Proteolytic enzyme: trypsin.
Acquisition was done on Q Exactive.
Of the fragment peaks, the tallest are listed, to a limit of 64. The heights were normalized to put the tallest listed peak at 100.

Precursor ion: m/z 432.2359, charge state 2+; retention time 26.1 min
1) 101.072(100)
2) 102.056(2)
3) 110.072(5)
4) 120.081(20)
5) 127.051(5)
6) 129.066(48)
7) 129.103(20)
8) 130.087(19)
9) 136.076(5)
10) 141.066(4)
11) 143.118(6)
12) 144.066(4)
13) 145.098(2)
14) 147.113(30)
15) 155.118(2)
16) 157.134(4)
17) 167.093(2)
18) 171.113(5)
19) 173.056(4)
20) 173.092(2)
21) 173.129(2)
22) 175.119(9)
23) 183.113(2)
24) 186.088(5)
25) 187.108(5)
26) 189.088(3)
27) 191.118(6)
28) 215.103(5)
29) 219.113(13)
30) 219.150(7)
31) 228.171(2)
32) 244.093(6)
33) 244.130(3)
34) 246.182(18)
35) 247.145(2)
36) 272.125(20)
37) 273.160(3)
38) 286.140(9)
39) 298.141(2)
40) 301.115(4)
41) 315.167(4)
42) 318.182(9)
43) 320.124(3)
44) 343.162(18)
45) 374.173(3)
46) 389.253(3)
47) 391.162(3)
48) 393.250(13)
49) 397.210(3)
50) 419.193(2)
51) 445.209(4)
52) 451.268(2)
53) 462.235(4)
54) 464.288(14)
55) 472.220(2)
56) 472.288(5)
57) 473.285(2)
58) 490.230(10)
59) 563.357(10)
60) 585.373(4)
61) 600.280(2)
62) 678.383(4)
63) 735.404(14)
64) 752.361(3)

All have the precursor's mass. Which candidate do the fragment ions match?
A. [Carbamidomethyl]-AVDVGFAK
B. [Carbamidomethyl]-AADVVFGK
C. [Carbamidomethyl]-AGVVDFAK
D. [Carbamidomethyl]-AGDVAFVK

Choice D ([Carbamidomethyl]-AGDVAFVK).

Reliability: highly likely
Assigned peaks: 101.072 is a1, 129.066 is b1, 147.113 is y1, 272.125 is int GDV, 129.103 is y1-H2O, 120.081 is F immonium, 130.087 is y1-NH3, 343.162 is int GDVA, 246.182 is y2, 735.404 is y7, 464.288 is y4, 219.113 is int AF, 393.250 is y3, 563.357 is y5, 318.182 is int VAF, 286.140 is int DVA, 219.150 is int FV-CO, 191.118 is int AF-CO, 143.118 is int VA-CO, 186.088 is b2, 215.103 is int DV, 187.108 is int DV-CO, 171.113 is int VA, 173.056 is int GD, 678.383 is y6, 301.115 is b3, 228.171 is y2-H2O, 247.145 is int FV, 600.280 is b6-H2O